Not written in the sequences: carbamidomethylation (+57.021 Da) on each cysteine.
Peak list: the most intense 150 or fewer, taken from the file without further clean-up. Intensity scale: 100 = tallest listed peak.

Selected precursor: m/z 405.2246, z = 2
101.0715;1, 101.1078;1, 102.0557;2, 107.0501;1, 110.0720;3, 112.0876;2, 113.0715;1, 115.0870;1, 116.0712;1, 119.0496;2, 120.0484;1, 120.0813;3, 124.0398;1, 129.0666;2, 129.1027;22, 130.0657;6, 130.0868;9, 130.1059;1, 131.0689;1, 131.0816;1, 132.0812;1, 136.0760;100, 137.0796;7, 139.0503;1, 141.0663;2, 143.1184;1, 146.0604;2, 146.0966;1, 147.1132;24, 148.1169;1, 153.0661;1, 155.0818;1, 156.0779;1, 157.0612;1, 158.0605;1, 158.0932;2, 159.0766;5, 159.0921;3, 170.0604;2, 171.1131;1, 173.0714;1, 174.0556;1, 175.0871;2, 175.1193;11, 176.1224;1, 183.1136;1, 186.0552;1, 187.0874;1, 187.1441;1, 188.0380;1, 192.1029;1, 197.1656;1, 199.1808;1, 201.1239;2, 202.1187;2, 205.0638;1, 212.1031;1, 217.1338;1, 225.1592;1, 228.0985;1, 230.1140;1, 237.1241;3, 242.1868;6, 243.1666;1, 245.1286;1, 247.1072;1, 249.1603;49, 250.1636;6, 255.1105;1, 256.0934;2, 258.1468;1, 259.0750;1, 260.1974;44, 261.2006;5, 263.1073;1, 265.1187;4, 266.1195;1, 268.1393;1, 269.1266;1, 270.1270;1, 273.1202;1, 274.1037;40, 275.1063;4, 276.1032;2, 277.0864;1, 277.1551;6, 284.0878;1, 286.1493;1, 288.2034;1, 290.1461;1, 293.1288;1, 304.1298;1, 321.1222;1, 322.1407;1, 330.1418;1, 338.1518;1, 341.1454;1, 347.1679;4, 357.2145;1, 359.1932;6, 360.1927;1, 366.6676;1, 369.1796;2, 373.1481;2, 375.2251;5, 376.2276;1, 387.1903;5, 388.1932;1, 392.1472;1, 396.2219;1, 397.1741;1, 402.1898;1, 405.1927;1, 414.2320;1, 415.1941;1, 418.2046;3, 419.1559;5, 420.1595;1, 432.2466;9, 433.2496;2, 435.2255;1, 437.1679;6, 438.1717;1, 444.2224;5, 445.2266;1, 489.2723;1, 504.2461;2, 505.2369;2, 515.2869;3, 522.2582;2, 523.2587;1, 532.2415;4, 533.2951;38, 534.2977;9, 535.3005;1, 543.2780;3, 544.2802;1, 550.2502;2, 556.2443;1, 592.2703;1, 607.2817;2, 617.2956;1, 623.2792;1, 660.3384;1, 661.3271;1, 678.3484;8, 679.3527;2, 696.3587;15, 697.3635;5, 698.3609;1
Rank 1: LYTGDLK, 99%
Precursor error: +1.9 ppm; Share of listed intensity explained: 77%; Precursor neutral mass: 808.435 Da
Assigned peaks: 101.1078: imm K | 129.1027: y1-18 | 130.0868: y1-17 | 130.1059: y1-18 M+1 | 131.0816: internal TG-28 | 136.0760: imm Y | 137.0796: imm Y M+1 | 141.0663: internal TG-18 | 147.1132: y1 | 148.1169: y1 M+1 | 159.0766: internal TG | 237.1241: internal YT-28 | 242.1868: y2-18 | 247.1072: internal YT-18 | 249.1603: a2 | 250.1636: a2 M+1 | 256.0934: internal TGD-18 | 258.1468: y5-18^2 | 260.1974: y2 | 261.2006: y2 M+1 | 265.1187: internal YT | 266.1195: internal YT M+1 | 274.1037: internal TGD | 275.1063: internal TGD M+1 | 277.1551: b2 | 304.1298: internal YTG-18 | 322.1407: internal YTG | 357.2145: y3-18 | 375.2251: y3 | 376.2276: y3 M+1 | 387.1903: internal TGDL | 388.1932: internal TGDL M+1 | 396.2219: precursor-18^2 | 414.2320: y4-18 | 432.2466: y4 | 433.2496: y4 M+1 | 435.2255: b4 | 437.1679: internal YTGD | 438.1717: internal YTGD M+1 | 515.2869: y5-18 | 522.2582: a5 | 523.2587: a5 M+1 | 532.2415: b5-18 | 533.2951: y5 | 534.2977: y5 M+1 | 535.3005: y5 M+2 | 550.2502: b5 | 678.3484: y6-18 | 679.3527: y6-18 M+1 | 696.3587: y6 | 697.3635: y6 M+1 | 698.3609: y6 M+2

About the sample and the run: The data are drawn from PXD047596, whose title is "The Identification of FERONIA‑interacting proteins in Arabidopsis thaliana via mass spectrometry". Origin (species): Arabidopsis thaliana. The study aims to identify proteins that interact with the receptor-like kinase FERONIA in Arabidopsis thaliana. Proteins were immunoprecipitated from FER-GFP transgenic plants and compared with a GFP control pull-down by mass spectrometry. Protein digestion was performed with trypsin. Note that the data were acquired on Q Exactive HF-X with HCD fragmentation.